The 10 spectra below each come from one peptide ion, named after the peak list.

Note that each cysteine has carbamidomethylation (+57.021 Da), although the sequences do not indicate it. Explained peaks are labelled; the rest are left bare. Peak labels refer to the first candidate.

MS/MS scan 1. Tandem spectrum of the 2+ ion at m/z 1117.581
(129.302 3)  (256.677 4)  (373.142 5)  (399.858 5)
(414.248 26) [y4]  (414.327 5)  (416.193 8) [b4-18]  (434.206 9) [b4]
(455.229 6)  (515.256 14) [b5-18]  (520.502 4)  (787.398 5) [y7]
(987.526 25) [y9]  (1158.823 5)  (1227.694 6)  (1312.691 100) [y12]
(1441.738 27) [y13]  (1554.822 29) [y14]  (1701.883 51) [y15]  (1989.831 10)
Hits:
1) FANTVFLEPIDSIEMIPAAR	highly likely
Monoisotopic mass: 2233.1453 Da

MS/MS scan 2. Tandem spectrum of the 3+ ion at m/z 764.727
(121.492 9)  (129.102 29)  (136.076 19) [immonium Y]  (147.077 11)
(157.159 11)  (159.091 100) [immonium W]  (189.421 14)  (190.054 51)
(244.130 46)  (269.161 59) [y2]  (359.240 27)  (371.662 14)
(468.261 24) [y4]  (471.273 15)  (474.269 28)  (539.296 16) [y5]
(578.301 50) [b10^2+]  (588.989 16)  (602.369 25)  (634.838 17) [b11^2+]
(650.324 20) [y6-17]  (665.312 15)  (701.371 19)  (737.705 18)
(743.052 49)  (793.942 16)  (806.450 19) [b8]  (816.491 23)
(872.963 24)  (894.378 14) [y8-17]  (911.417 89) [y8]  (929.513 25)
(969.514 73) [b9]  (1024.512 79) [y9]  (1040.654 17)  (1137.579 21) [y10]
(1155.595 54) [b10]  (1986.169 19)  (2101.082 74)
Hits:
1) VKPHSGSLYWILDEQAAQHL	highly likely
Monoisotopic mass: 2291.1699 Da | From protein: 6-phosphogluconolactonase (LOC113503107, A0A7E5WIW6)

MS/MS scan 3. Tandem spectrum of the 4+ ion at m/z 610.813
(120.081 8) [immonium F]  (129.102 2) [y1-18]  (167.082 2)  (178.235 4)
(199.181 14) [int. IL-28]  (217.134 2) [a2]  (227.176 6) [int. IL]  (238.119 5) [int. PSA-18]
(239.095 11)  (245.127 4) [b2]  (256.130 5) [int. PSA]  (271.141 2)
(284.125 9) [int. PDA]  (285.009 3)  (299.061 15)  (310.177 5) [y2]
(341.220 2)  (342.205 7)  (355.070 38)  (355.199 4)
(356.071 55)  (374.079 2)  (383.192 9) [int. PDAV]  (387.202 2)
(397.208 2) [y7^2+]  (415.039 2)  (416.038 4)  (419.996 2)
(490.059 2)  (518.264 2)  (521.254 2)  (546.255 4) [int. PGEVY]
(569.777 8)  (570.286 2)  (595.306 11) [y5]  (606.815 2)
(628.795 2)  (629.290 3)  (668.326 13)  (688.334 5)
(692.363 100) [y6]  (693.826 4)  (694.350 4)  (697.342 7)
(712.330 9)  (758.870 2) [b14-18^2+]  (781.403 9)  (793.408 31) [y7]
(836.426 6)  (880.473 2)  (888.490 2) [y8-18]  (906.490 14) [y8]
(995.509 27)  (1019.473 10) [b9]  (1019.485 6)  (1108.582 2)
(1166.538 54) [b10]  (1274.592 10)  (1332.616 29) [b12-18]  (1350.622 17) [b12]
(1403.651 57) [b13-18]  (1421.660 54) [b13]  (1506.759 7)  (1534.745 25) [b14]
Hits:
1) FPDAVHHTNFPSAILTPGEVYK	highly likely
Monoisotopic mass: 2439.2223 Da | From protein: Aldose 1-epimerase (LOC113500021, A0A7E5W734)

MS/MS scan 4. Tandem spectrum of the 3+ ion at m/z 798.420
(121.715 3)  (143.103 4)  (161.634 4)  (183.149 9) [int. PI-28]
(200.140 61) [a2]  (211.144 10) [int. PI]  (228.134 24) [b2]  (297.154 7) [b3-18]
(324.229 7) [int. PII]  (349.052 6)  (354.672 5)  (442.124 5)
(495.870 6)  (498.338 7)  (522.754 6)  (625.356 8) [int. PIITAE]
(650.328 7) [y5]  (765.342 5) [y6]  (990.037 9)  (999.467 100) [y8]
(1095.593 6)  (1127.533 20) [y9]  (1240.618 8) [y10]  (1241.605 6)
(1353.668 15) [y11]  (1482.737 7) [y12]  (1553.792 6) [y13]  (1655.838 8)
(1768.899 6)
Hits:
1) NISTPIITAELLQPHDQEFAR	highly likely
Monoisotopic mass: 2392.2387 Da

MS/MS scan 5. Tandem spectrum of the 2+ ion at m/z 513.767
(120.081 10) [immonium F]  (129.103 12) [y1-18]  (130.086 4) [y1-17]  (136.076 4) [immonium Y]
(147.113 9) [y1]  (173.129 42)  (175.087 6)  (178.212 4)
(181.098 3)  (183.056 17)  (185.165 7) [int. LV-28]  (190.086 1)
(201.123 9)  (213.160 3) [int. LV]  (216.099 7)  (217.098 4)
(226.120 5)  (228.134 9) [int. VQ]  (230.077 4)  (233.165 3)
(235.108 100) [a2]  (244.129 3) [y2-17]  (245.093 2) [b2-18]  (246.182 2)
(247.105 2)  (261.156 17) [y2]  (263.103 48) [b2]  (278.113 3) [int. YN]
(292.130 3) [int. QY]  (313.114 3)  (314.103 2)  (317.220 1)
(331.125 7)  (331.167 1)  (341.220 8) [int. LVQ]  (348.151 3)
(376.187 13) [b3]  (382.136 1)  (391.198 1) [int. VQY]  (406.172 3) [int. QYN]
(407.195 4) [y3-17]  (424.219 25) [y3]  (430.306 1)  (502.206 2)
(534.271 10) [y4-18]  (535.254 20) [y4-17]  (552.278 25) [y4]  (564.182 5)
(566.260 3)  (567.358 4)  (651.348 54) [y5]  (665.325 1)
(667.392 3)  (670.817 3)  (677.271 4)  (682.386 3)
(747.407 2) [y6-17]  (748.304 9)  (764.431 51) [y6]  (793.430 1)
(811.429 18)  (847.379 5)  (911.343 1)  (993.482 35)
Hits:
1) DFLVQYNK	almost certain
Monoisotopic mass: 1025.5182 Da

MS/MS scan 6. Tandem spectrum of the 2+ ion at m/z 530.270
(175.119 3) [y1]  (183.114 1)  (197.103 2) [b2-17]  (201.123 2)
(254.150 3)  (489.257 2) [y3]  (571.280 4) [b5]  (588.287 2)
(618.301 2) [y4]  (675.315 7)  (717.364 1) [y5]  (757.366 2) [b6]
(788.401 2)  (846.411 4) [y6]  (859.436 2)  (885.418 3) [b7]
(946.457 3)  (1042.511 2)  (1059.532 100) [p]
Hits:
1) GREVEWQR	almost certain
Monoisotopic mass: 1058.5257 Da

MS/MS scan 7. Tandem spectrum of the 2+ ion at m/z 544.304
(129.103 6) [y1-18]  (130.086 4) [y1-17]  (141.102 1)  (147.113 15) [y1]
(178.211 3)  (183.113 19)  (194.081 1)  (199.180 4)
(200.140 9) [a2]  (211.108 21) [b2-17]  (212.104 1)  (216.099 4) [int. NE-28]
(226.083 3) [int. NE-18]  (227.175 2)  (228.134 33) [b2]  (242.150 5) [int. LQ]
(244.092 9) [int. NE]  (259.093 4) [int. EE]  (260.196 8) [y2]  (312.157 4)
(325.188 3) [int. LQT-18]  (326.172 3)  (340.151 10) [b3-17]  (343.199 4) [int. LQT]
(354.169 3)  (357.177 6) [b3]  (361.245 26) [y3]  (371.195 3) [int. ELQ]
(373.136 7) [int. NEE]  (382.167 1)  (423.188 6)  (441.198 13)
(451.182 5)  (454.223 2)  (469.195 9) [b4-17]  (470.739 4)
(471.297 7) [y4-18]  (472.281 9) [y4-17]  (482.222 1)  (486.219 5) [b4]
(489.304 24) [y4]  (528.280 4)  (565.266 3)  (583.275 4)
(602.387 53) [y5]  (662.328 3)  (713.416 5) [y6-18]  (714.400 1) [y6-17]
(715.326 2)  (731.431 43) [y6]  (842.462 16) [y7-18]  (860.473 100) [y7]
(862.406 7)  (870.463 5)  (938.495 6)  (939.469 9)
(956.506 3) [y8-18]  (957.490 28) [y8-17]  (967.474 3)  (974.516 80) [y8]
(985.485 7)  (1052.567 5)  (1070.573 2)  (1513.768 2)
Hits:
1) LNEELQTLK	almost certain
Monoisotopic mass: 1086.5921 Da | From protein: Nucleoprotein TPR (LOC113495827, A0A7E5VQQ7)

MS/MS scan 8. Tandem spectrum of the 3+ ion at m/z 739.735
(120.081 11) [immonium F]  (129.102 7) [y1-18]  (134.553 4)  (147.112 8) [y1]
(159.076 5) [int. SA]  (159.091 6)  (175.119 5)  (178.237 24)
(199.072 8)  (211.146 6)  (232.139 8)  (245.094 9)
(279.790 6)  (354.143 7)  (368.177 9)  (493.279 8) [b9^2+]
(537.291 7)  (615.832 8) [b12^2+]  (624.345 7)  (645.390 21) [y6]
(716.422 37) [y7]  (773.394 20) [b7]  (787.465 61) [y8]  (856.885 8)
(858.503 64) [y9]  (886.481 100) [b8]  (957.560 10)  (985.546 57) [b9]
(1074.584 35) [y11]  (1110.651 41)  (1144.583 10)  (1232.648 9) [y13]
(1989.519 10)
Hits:
1) FVRPTDGLVSASEAAAANLSLK	highly likely
Monoisotopic mass: 2216.1801 Da | From protein: DNA 5'-3' helicase (LOC113492786, A0A7E5VDB0)

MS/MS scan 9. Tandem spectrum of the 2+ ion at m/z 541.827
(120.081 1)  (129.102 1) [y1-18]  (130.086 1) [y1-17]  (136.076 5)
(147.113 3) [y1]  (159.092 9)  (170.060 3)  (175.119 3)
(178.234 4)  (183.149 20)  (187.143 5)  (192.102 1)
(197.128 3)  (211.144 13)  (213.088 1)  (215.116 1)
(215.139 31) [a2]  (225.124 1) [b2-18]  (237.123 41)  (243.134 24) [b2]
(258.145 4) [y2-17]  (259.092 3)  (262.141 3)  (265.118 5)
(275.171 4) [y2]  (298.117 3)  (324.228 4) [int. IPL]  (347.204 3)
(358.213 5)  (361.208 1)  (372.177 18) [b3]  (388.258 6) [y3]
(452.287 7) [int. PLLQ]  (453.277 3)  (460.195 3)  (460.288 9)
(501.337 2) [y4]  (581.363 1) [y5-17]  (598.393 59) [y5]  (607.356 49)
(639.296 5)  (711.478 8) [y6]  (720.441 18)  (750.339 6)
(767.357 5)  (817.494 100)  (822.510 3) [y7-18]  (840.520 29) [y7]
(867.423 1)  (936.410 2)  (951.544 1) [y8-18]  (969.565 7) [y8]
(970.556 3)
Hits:
1) LEEIPLLQK	almost certain
Monoisotopic mass: 1081.6383 Da

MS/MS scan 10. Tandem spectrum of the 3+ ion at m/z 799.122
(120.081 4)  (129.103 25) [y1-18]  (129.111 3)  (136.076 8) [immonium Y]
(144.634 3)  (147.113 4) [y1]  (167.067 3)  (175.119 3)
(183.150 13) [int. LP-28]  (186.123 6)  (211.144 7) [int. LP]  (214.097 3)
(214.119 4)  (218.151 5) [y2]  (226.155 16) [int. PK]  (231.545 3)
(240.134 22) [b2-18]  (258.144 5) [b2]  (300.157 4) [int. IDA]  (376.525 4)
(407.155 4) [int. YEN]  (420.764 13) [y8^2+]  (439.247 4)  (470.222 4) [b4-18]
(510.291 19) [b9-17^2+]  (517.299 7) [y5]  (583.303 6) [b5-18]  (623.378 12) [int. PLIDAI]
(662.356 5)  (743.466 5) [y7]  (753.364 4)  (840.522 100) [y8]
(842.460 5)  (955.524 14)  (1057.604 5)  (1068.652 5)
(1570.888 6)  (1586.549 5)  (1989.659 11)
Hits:
1) EKTELPKPIYENIPLIDAIAK	highly likely
Monoisotopic mass: 2394.3410 Da | From protein: Uncharacterized protein LOC113494126 isoform X1 (LOC113494126, A0A7E5VIJ3)

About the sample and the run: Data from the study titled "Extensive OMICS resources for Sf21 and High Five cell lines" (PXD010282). The study covers Spodoptera frugiperda and Trichoplusia ni. The peptides result from digestion with trypsin. Fragment peaks have been charge-reduced to 1+ wherever their charge could be determined.